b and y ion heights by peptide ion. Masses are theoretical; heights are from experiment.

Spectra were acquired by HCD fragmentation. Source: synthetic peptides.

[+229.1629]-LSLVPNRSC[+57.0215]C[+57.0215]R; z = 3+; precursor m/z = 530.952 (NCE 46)
175.12	42	y1
335.15	7	y2
343.25	29	b1
369.66	1	y5²⁺
430.29	100	b2
475.21	8	y7²⁺
495.18	5	y3
505.32	3	b7²⁺
524.74	2	y8²⁺
543.37	52	b3
582.21	18	y4
624.80	5	y10²⁺
642.44	15	b4
708.87	1	b10²⁺
949.41	2	y7

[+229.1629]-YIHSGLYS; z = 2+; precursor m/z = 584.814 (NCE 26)
269.11	12	y2
365.71	9	b4²⁺
393.23	2	b1
394.22	53	b5²⁺
450.76	100	b6²⁺
506.32	9	b2
526.25	3	y5
532.29	46	b7²⁺
643.38	21	b3
663.31	1	y6
730.41	7	b4
787.43	10	b5
900.51	20	b6

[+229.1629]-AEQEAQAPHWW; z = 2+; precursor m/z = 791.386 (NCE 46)
301.21	16	b1
391.18	1	y2
430.25	31	b2
528.24	2	y3
558.31	43	b3
687.35	100	b4
758.39	63	b5
886.45	50	b6
957.48	16	b7

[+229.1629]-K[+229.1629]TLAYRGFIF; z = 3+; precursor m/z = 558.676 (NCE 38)
166.09	90	y1
279.17	40	y2
294.22	60	b1²⁺
344.74	70	b2²⁺
401.28	70	b3²⁺
436.80	100	b4²⁺
518.33	70	b5²⁺
698.43	60	b8²⁺
754.97	20	b9²⁺
802.42	10	y6
873.46	50	y7
986.55	30	y8
1087.59	50	y9

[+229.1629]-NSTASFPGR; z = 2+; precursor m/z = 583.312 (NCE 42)
175.12	100	y1
232.14	5	y2
329.19	47	y3
344.21	38	b1
431.25	19	b2
476.26	11	y4
532.29	23	b3
563.29	16	y5
603.33	53	b4
634.33	16	y6
690.36	93	b5
735.38	14	y7
822.41	23	y8
837.43	22	b6

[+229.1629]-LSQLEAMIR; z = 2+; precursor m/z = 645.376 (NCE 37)
175.12	100	y1
288.20	9	y2
343.25	53	b1
419.24	7	y3
430.29	20	b2
490.28	67	y4
558.34	48	b3
619.32	10	y5
671.43	39	b4
732.41	13	y6
800.47	75	b5
860.47	15	y7
871.51	97	b6
947.50	75	y8
1002.55	57	b7
1115.63	22	b8

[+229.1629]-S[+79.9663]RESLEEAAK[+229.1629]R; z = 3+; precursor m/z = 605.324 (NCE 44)
175.12	100	y1
266.69	3	y2²⁺
302.21	9	y3²⁺
337.73	77	y4²⁺
402.25	47	y5²⁺
466.77	7	y6²⁺
523.31	9	y7²⁺
566.83	23	y8²⁺
603.41	4	y3
631.35	19	y9²⁺
674.45	11	y4
709.40	3	y10²⁺
803.49	6	y5
932.54	5	y6
1132.65	4	y8

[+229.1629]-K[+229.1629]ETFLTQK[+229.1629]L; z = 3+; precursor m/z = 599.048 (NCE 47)
132.10	2	y1
294.22	18	b1²⁺
358.74	82	b2²⁺
359.74	3	y4²⁺
409.26	100	b3²⁺
482.80	68	b4²⁺
489.36	64	y2
539.34	44	b5²⁺
540.34	3	y7²⁺
589.86	17	b6²⁺
617.42	34	y3
653.89	7	b7²⁺
716.47	23	b2
718.47	59	y4
817.52	24	b3
831.55	17	y5
964.59	23	b4
978.62	9	y6
1077.67	10	b5
1079.67	8	y7
1178.72	6	b6
1208.71	3	y8
1306.78	3	b7

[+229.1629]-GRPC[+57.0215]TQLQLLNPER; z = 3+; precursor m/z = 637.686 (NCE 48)
175.12	100	y1
222.15	4	b2²⁺
270.68	6	b3²⁺
287.19	10	b1
304.16	4	y2
350.69	2	b4²⁺
401.21	39	y3
443.29	6	b2
465.24	50	b6²⁺
515.26	15	y4
521.79	26	b7²⁺
540.35	8	b3
585.82	63	b8²⁺
628.34	21	y5
642.36	8	b9²⁺
741.43	13	y6
801.42	5	b5
869.48	10	y7
929.48	6	b6
982.57	3	y8
1042.57	5	b7
1170.63	3	b8
1211.67	2	y10

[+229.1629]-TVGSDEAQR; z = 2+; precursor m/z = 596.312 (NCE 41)
175.12	87	y1
303.18	8	y2
331.22	51	b1
374.21	55	y3
430.29	24	b2
487.31	9	b3
503.26	92	y4
574.34	8	b4
689.37	100	b5
762.34	29	y7
818.41	64	b6
861.41	43	y8
889.45	31	b7

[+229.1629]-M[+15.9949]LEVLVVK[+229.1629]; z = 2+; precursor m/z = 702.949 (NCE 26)
376.28	100	y1
377.21	64	b1
475.34	91	y2
490.29	34	b2
574.41	63	y3
619.33	53	b3
687.50	86	y4
718.40	56	b4
786.57	66	y5
831.48	50	b5
915.61	44	y6
930.55	55	b6
1028.69	66	y7
1029.62	44	b7

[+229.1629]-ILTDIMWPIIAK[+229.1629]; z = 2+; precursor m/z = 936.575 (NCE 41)
343.25	43	b1
376.28	27	y1
447.31	27	y2
456.34	20	b2
557.39	11	b3
560.40	22	y3
672.41	100	b4
770.53	36	y5
785.50	38	b5
916.54	35	b6
956.61	4	y6
1102.62	7	b7
1312.75	3	b9